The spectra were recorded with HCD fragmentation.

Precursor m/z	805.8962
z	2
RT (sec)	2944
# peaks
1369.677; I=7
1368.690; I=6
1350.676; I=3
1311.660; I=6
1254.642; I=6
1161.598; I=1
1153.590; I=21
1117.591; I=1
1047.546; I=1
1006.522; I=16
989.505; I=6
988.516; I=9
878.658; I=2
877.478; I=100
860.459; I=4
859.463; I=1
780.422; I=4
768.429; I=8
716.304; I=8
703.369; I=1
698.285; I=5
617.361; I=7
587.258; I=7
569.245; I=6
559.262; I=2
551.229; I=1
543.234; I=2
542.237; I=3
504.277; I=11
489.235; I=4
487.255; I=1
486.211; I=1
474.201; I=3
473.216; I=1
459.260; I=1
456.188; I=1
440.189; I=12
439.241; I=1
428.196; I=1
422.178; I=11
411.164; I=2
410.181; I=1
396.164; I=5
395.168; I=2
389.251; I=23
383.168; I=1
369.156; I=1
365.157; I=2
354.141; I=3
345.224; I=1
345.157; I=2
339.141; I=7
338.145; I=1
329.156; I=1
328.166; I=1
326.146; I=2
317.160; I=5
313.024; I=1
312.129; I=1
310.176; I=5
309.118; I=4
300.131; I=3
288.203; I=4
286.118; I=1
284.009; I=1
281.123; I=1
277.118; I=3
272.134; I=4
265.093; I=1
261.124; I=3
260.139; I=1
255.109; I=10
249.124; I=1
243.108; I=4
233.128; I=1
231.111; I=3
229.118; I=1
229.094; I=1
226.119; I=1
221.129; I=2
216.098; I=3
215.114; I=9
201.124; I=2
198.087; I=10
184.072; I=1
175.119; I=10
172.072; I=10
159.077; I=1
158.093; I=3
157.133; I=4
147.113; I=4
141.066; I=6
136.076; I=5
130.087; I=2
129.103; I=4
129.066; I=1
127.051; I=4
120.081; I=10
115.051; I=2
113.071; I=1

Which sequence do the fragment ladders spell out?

The precursor ion (m/z 805.8962, charge 2+) has a neutral mass of 1609.778 Da.

The y series is read from the C-terminus and starts from water plus a proton (19.018):
y1 175.119: +156.101 = R
y2 288.203: +113.084 = L/I
y3 389.251: +101.048 = T
y4 504.277: +115.026 = D
y5 617.361: +113.084 = L/I
y6 780.422: +163.061 = Y
y7 877.478: +97.056 = P
y8 1006.522: +129.044 = possibly E
y9 1153.590: +147.068 = F
y10 1254.642: +101.052 = T
y11 1311.660: +57.018 = G
y12 1368.690: +57.030 = G
Between the last y ion and the whole peptide (MH+): 242.10 = a gap, perhaps N + Q

b series read N-terminus first; origin at a proton (1.007):
b(n) 115.051: +114.044 = possibly N, or G + G
b(n) 172.072: +57.021 = G
b(n) 243.108: +71.036 = A
b(n) 300.131: +57.023 = G

These singly charged ions give only part of the sequence: [114.044 Da]GAGGTF[129.044 Da]PYLDTLR. I and L are not distinguished.

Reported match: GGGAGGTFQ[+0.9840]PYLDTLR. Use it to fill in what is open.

114.044 Da is GG, whose residues add up to 114.043.
129.044 Da is Q[+0.9840], whose residues add up to 129.043.
Total: 1609.774 Da calculated, 1609.778 Da from the precursor.

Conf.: near certain
Ions assigned: 877.478 (y7), 389.251 (y3), 1153.590 (y9), 1006.522 (y8), 440.189 (b7-H2O), 504.277 (y4), 198.087 (internal-GGT-H2O), 175.119 (y1), 120.081 (Imm-F), 172.072 (b3), 215.114 (a4), 988.516 (y8-H2O), 716.304 (b9-H2O), 339.141 (b6-H2O), 587.258 (b8-H2O), 617.361 (y5), 1368.690 (y12), 1311.660 (y11), 141.066 (internal-GT-H2O), 1254.642 (y10), 136.076 (Imm-Y), 243.108 (b4), 860.459 (y7-NH3), 780.422 (y6), 288.203 (y2), 489.235 (internal-PYLD), 272.134 (a5), 1350.676 (y12-H2O), 277.118 (internal-FQ[+0.9840]), 300.131 (b5), 158.093 (y1-NH3), 261.124 (internal-PY), 216.098 (internal-GGT), 231.111 (internal-TF-H2O), 201.124 (internal-LD-CO), 221.129 (internal-TF-CO), 115.051 (b2), 233.128 (internal-PY-CO), 703.369 (internal-PYLDTL), 249.124 (internal-TF), 129.066 (internal-GA), 229.118 (internal-LD), 859.463 (y7-H2O), 487.255 (y4-NH3), 159.077 (internal-GT)